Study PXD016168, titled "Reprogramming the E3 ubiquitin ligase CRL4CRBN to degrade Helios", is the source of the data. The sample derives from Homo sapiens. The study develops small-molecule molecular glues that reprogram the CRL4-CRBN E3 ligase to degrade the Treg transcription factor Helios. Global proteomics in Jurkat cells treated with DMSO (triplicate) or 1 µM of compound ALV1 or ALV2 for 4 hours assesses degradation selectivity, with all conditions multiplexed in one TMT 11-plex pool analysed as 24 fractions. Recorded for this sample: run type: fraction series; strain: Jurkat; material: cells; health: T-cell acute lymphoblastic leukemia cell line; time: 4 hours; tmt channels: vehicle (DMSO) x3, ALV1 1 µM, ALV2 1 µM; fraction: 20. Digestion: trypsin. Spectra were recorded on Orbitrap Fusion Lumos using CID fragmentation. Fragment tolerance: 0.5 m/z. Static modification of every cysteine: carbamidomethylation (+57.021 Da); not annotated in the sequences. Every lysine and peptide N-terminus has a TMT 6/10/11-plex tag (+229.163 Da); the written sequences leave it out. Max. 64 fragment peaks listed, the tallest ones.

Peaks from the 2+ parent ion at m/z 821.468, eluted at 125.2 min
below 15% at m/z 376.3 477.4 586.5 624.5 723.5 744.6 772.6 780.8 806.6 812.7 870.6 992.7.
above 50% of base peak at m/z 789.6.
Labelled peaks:
* 624.5 = y_3 +FTK
* 586.5 = b_3 +LNE
* 772.6 = b_5 +SV
* 812.7 = p-H2O^2
ID: LNESVM(ox)VFTK - 90%
Modified residues: oxidation on M6 | Molecular formula: C68[13C]8H126N14[15N]2O21S | Calculated mass: 1640.9213 Da | Intensity explained: 7% | Bonds covered: 3 of 9 | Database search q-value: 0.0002 | Residues whose order the peaks leave open: L1-E3, S4-V5, M6-V7, F8-K10